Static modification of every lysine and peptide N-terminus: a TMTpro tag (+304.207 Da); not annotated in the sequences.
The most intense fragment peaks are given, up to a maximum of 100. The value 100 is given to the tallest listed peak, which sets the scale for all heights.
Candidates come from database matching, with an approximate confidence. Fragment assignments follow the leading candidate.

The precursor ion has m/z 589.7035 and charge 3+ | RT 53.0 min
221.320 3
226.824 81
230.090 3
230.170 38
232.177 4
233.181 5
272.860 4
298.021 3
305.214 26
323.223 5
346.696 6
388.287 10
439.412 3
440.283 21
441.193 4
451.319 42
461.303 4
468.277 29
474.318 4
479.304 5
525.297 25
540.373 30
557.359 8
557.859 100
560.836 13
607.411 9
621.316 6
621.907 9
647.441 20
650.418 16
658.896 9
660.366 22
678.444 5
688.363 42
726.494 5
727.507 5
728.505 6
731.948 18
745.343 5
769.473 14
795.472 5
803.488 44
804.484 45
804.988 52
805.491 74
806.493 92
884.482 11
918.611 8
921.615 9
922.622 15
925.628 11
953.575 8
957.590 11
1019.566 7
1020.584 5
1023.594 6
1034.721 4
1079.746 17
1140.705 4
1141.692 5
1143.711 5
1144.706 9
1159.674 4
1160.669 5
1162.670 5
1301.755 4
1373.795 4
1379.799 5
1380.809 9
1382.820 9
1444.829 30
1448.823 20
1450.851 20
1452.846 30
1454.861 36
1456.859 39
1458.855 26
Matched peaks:
y1: 451.32
y4: 1079.75
y4++: 540.37
y5++: 621.91
y6++: 650.42
b1: 468.28
b2: 525.30
b3: 688.36
b5: 884.48
b6++: 658.90
a1: 440.28
a3: 660.37
intact tag: 305.21
Top hit: YGYPVKK (prob. 0.98)
Explained intensity: 22%
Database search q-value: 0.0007
Protein match: Peptide deformylase (def, Q6MJL6)
Protein positions: 179-185
Organism: Bdellovibrio bacteriovorus
Neutral mass: 1766.089 Da
Stretches of unproven order: P4-V5

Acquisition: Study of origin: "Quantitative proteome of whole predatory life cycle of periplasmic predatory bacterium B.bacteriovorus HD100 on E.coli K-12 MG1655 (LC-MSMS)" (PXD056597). The sample derives from Bdellovibrio bacteriovorus HD100. Sample conditions: strain: HD100 and K-12 MG1655; material: cell pellet; genotype: wild type; medium: Ca/HEPES buffer. The proteins were cleaved with trypsin. MS instrument: Orbitrap Fusion Lumos.